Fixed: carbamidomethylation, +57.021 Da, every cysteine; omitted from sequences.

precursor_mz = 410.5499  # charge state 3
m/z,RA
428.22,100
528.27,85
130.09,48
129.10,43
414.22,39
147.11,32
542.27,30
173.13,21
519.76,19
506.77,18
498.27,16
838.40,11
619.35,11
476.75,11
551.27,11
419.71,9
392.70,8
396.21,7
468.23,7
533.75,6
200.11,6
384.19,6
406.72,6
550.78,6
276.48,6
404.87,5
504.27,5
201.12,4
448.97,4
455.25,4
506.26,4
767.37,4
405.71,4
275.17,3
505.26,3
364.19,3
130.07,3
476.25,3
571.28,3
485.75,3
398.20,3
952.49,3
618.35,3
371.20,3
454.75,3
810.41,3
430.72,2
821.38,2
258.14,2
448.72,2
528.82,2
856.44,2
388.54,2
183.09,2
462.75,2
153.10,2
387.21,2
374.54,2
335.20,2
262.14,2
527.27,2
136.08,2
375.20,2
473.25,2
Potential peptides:
- [+43.0058]-RWGQRGAPMK [85%]
PTMs: carbamylation on the N-terminus | Formula: C52H84N20O13S | Precursor mass error: +2.5 ppm | Share of listed intensity explained: 63% | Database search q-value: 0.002 | From protein: Eukaryotic translation initiation factor 3 subunit D (LOC113492047, A0A7E5VA16) | Location: 143-152 | Precursor neutral mass: 1228.628 Da | Order not fixed by the main ion series: W2-Q4
Fragment matches: 129.10 is y1-H2O, 130.09 is y1-NH3, 147.11 is y1, 200.11 is b1, 364.19 is b5 2+, 375.20 is y3, 384.19 is b6-NH3 2+, 392.70 is b6 2+, 404.87 is precursor-NH3 3+, 419.71 is b7-NH3 2+, 428.22 is b7 2+, 468.23 is b8-NH3 2+, 476.75 is b8 2+, 528.27 is int WGQR, 533.75 is b9-NH3 2+, 542.27 is b9 2+, 571.28 is b4, 767.37 is b6-NH3, 838.40 is b7-NH3, 952.49 is b8

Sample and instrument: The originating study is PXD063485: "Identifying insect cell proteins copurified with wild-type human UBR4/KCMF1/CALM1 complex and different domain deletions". The sample derives from Trichoplusia ni. Sample details: strain: High Five cells; material: purified recombinant human UBR4/KCMF1/CALM1 complex with copurified insect proteins; extract: HisTrap affinity and size-exclusion purification. Protease: trypsin. MS2 spectra: HCD, acquired on Orbitrap Exploris 480.